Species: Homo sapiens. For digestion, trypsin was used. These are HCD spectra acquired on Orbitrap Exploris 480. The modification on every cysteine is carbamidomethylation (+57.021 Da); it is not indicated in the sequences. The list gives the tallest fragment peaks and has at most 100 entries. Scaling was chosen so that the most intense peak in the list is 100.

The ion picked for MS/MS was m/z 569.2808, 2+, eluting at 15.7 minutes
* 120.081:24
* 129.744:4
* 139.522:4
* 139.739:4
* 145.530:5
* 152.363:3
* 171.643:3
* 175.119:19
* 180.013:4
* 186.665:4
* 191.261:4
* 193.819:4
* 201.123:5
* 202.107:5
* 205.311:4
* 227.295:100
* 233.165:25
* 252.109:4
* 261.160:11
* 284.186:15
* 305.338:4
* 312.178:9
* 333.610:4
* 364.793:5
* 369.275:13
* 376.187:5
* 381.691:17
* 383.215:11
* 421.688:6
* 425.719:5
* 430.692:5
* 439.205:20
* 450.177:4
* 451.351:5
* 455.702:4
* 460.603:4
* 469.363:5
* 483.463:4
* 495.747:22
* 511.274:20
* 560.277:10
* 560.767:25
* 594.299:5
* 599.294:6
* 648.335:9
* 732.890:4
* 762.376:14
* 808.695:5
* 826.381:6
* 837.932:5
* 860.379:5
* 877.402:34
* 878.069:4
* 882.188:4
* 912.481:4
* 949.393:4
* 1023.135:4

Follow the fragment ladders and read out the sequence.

From precursor m/z 569.2808 and charge 2+, the neutral mass comes to 1136.547 Da.

y ions: C-terminus first, starting mass water plus a proton (19.018):
y1 175.119: +156.101 = R
y2 312.178: +137.059 = H
y3 383.215: +71.037 = A
y4 511.274: +128.059 = Q
y5 648.335: +137.061 = H
y6 762.376: +114.041 = N
y7 877.402: +115.026 = D
Subtracting the last y ion from MH+: 260.15 = perhaps F + L/I (order unknown)

b series, read from the N-terminus, starting from a proton (1.007):
b2 261.160: +260.153 = perhaps F + L/I (order unknown)
b3 376.187: +115.027 = D
b? 826.381: +450.194 = a gap, left open
Remaining mass between the last b ion and MH+ - H2O: 293.16 = perhaps H + R (order unknown)

The steps fix <gap 260.153>DNHQAHR, where a mass stands for residues that they leave open.

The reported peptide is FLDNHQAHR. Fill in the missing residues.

FL accounts for the 260.153 gap (calc. 260.152).
Peptide mass: 1136.548 Da (calculated).

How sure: 99%
What each peak is:
| m/z | ion |
|---|---|
| 877.402 | y7 |
| 560.767 | p-NH3++ |
| 233.165 | a2 |
| 120.081 | F immonium |
| 495.747 | y8++ |
| 511.274 | y4 |
| 439.205 | y7++ |
| 175.119 | y1 |
| 381.691 | y6++ |
| 762.376 | y6 |
| 383.215 | y3 |
| 261.160 | b2 |
| 560.277 | p-H2O++ |
| 312.178 | y2 |
| 648.335 | y5 |
| 826.381 | b7 |
| 860.379 | y7-NH3 |
| 376.187 | b3 |
| 430.692 | y7-NH3++ |
| 252.109 | internal NH |